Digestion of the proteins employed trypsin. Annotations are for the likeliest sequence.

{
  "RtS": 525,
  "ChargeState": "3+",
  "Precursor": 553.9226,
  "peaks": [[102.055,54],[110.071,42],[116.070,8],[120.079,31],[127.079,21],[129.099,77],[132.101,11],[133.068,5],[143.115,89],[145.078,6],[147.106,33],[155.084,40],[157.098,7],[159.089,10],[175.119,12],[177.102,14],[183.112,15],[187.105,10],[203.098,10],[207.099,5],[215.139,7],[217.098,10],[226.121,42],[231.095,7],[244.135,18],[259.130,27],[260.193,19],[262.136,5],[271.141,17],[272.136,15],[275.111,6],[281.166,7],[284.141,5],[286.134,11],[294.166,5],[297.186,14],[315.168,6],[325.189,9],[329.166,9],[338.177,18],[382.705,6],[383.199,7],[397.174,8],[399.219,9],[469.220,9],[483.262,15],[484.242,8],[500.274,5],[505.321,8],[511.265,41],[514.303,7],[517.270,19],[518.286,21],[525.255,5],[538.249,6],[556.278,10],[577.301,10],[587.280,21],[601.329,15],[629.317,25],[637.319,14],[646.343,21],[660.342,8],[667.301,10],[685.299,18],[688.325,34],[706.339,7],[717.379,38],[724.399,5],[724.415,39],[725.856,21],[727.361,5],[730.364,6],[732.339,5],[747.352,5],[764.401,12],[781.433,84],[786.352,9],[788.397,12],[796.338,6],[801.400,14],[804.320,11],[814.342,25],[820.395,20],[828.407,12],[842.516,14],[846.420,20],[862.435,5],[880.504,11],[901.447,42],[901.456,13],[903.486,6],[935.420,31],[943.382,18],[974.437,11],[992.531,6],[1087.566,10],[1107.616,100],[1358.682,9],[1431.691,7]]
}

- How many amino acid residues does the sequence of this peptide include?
  Residues: 14.

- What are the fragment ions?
  m/z 260.193: y2
m/z 518.286: y4
m/z 646.343: y5
m/z 717.379: y6
m/z 846.420: y7
m/z 338.177: b3
m/z 469.220: b4
m/z 685.299: b6
m/z 814.342: b7
m/z 943.382: b8
m/z 500.274: y4-H2O
m/z 629.317: y5-NH3
m/z 828.407: y7-H2O
m/z 183.112: b2-H2O
m/z 538.249: b5-H2O
m/z 796.338: b7-H2O
m/z 102.055: imm. E
m/z 110.071: imm. H

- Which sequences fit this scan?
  {"LSHMSEEEAQEELK": "99%"}

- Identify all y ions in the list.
  y2, y4, y5, y6 and y7.